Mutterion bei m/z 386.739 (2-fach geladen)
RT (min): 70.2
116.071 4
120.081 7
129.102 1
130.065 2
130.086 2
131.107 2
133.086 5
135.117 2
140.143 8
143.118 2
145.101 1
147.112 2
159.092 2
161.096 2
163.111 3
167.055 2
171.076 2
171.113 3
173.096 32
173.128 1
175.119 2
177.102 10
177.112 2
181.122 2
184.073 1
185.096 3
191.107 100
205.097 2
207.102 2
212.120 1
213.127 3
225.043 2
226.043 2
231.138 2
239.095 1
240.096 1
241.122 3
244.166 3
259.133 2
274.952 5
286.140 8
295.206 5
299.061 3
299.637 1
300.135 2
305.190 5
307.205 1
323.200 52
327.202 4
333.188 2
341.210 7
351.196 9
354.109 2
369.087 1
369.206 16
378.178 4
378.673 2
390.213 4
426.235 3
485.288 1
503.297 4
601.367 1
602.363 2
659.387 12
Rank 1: IGVLGWK
P(correct): 0.90
Close rivals: -
Mods: none
Backbone bonds with an ion: 6 of 6
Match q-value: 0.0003
Residues the ladder does not order: none
Fragment ions: {"y1": 147.112, "y2": 333.188, "y3": 390.213, "y4": 503.297, "y5": 602.363, "y6": 659.387, "b2": 171.113, "y1-H2O": 129.102, "y1-NH3": 130.086, "y4-H2O": 485.288, "a2": 143.118, "immonium W": 159.092}

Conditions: The sample was obtained from Phaffia rhodozyma. Proteins were extracted from 12 h cultures in urea buffer, alkylated with iodoacetamide, digested with trypsin and desalted on C18. K-ε-GG peptides were enriched by antibody. Analysis used nanoLC C18 on a Q Exactive HF-X in positive mode, DDA top20 with HCD. Experimental condition: strain: CBS 6938; material: cells; time: 12 h culture; extract: K-ε-GG ubiquitin remnant peptide enrichment. Protease for the digest: trypsin. Which instrument and fragmentation? Q Exactive HF-X and HCD.